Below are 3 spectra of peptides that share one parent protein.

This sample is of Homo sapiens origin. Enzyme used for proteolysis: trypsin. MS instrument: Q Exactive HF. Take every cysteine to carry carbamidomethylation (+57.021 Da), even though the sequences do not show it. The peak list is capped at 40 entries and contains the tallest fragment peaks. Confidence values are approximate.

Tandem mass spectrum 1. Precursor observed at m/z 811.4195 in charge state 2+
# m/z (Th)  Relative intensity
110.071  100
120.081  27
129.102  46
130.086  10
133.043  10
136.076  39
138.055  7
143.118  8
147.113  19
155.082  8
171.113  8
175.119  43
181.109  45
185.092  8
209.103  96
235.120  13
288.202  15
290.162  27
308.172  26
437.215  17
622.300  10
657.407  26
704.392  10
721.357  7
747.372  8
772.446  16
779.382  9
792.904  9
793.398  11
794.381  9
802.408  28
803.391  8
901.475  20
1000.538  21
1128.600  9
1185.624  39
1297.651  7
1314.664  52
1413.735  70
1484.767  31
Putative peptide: HAVEGQVEDVVGNLR
Estimated probability: 0.99
Ion assignments: 175.119 is y1, 288.202 is y2, 657.407 is y6, 901.475 is y8, 1000.538 is y9, 1128.600 is y10, 1185.624 is y11, 1314.664 is y12, 1413.735 is y13, 1484.767 is y14, 209.103 is b2, 308.172 is b3, 437.215 is b4, 622.300 is b6, 721.357 is b7, 1297.651 is y12-17, 290.162 is b3-18, 181.109 is a2, 802.408 is prec-18^2+, 143.118 is internal AV-28, 171.113 is internal AV, 110.071 is immonium H

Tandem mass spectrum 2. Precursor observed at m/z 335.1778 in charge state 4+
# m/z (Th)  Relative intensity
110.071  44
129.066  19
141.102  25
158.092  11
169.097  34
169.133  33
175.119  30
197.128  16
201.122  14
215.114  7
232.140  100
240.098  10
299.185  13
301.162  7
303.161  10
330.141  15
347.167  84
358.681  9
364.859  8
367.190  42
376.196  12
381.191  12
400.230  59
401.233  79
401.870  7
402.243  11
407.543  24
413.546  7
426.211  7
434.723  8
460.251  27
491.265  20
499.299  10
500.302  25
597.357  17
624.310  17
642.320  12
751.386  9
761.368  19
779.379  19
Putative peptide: VEQIRDHIN[Deamidated]GR
Estimated probability: 0.99
Ion assignments: 175.119 is y1, 232.140 is y2, 347.167 is y3, 460.251 is y4, 434.723 is y7^2+, 491.265 is y8^2+, 413.546 is y10^3+, 158.092 is y1-17, 215.114 is y2-17, 330.141 is y3-17, 426.211 is y7-17^2+, 201.122 is a2, 110.071 is immonium H

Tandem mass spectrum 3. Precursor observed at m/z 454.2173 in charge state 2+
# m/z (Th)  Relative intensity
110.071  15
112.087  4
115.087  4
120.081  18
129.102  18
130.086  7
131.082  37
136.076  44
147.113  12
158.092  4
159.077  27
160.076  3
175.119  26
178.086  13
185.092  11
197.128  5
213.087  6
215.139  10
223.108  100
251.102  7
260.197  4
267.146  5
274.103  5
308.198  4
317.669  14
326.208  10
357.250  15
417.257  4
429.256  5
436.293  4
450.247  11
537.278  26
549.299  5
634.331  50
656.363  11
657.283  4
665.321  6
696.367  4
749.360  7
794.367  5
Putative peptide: SADPSGAFR
Estimated probability: 0.99
Ion assignments: 175.119 is y1, 450.247 is y4, 537.278 is y5, 634.331 is y6, 317.669 is y6^2+, 749.360 is y7, 159.077 is b2, 274.103 is b3, 158.092 is y1-17, 131.082 is a2, 112.087 is immonium R-17, 120.081 is immonium F

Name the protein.
Laminin subunit beta-3 (LAMB3, Q13751).

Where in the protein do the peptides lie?
SADPSGAFR (708-716), HAVEGQVEDVVGNLR (974-988), VEQIRDHINGR (1154-1164).

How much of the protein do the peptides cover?
Covered: 35 of 1172 residues = 3%.